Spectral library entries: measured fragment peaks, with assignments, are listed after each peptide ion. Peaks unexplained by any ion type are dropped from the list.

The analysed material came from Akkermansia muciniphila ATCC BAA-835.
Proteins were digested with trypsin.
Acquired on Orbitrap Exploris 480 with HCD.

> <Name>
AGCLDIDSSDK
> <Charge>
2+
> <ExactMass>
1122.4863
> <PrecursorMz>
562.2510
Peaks
101.071(10%) a2
129.066(32%) b2
129.102(12%) y1-18
147.113(7%) y1
232.075(31%) b3
262.139(7%) y2
332.126(6%) CLD internal
349.172(8%) y3
436.204(24%) y4
442.176(4%) b5-18
460.185(7%) b5
551.230(39%) y5
664.314(41%) y6
779.342(100%) y7
892.427(32%) y8
995.437(21%) y9
1052.458(21%) y10
END
Estimated confidence: 0.99

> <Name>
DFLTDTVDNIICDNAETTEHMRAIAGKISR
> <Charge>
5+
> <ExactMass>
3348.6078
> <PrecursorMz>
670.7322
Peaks
104.053(23%) M immonium
120.081(44%) F immonium
175.119(12%) y1
200.139(13%) NI-28 internal
215.139(22%) LT internal
217.101(11%) IC internal
228.134(12%) NI internal
230.077(22%) DN internal
235.108(100%) a2
263.103(59%) b2
376.186(23%) b3
477.235(16%) b4
590.981(14%) y16^3
620.359(15%) y11^2
628.996(16%) y17^3
667.341(19%) y18^3
684.883(16%) y12^2
693.310(11%) b6
701.675(93%) y19^3
735.404(29%) y13^2
739.371(88%) y20^3
785.929(75%) y14^2
841.454(14%) y15-18^2
850.451(86%) y15^2
885.967(32%) y16^2
942.992(26%) y17^2
1000.503(36%) y18^2
1043.502(15%) y19-17^2
1052.011(89%) y19^2
1108.556(45%) y20^2
END
Estimated confidence: 0.99

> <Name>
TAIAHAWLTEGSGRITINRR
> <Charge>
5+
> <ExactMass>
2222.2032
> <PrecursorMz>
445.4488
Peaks
102.055(15%) E immonium
110.071(46%) H immonium
145.097(100%) a2
173.092(32%) b2
175.119(43%) y1
377.223(31%) y10^3
453.920(44%) y12^3
491.613(28%) y13^3
553.640(43%) y14^3
556.821(15%) y10-17^2
577.321(55%) y15^3
623.005(27%) y16^3
629.850(28%) y11^2
646.685(16%) y17^3
671.863(16%) y12-17^2
736.917(41%) y13^2
END
Estimated confidence: 0.99

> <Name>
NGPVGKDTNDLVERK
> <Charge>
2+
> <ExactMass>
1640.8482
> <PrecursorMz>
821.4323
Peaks
129.102(7%) y1-18
169.133(13%) PV-28 internal
172.071(5%) b2
186.124(4%) GK internal
197.128(4%) PV internal
252.098(9%) b3-17
254.150(4%) GPV internal
269.124(18%) b3
303.214(10%) y2
340.197(13%) a4
351.165(4%) b4-17
368.189(7%) b4
382.245(5%) PVGK internal
408.187(5%) b5-17
432.255(6%) y3
531.323(7%) y4
553.308(4%) b6
609.329(4%) y10^2
637.839(15%) y11^2
638.338(15%) y11^2 isotope
644.408(24%) y5
651.314(5%) b7-17
668.335(11%) b7
727.394(6%) y13-17^2
735.900(36%) y13^2
736.400(41%) y13^2 isotope
739.871(4%) b14-17^2
740.366(5%) b14-17^2 isotope
748.378(6%) b14^2
759.438(4%) y6
764.412(31%) y14^2
812.924(100%) p-17^2
873.480(6%) y7
974.526(22%) y8
998.457(8%) b10
1089.553(36%) y9
1217.647(12%) y10
1274.672(43%) y11
1373.740(6%) y12
END
Estimated confidence: 0.99